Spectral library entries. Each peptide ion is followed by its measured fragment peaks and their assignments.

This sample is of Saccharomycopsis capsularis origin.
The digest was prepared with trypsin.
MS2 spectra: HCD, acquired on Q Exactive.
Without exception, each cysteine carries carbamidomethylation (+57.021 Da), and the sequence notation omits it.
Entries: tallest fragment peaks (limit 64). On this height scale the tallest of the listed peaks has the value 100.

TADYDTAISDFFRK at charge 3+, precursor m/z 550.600
> 100.076 3
> 101.071 18
> 110.072 4
> 119.049 3
> 120.081 16 "immonium F"
> 127.087 4
> 129.102 6 "y1-H2O"
> 130.086 4 "y1-NH3"
> 133.064 3
> 136.075 41 "immonium Y"
> 143.118 3
> 145.097 100 "a2"
> 147.112 7 "y1"
> 155.081 3 "b2-H2O"
> 157.133 5
> 159.091 5
> 173.092 34 "b2"
> 175.118 4
> 183.112 3
> 187.072 3 "int(AD)"
> 191.081 2
> 199.071 6 "int(DT-H2O)"
> 217.082 8 "int(DT)"
> 233.091 4
> 234.144 2
> 235.108 2
> 239.094 2
> 251.102 43 "int(DY-CO)"
> 270.108 12 "b3-H2O"
> 279.097 20 "int(DY)"
> 286.184 2 "y2-NH3"
> 288.118 15 "b3"
> 294.108 2
> 303.213 3 "y2"
> 337.123 3
> 350.134 3 "int(ADY)"
> 362.133 4 "int(YDT-H2O)"
> 380.142 4 "int(YDT)"
> 394.125 8 "int(DYD)"
> 433.172 3 "b4-H2O"
> 450.282 4 "y3"
> 456.748 3 "y7++"
> 469.256 7
> 477.159 5
> 492.267 3 "y8++"
> 495.171 3 "int(DYDT)"
> 542.794 4 "y9++"
> 548.198 5 "b5-H2O"
> 566.205 5 "b5"
> 584.276 3
> 597.349 16 "y4"
> 600.303 4 "y10++"
> 671.313 8
> 681.827 3
> 712.375 8 "y5"
> 739.845 3
> 781.390 3 "y6-H2O"
> 782.381 4 "y6-NH3"
> 784.396 4
> 799.406 32 "y6"
> 912.490 14 "y7"
> 983.522 9 "y8"
> 1084.575 5 "y9"
> 1199.615 3
Assignment confidence: firm, 99%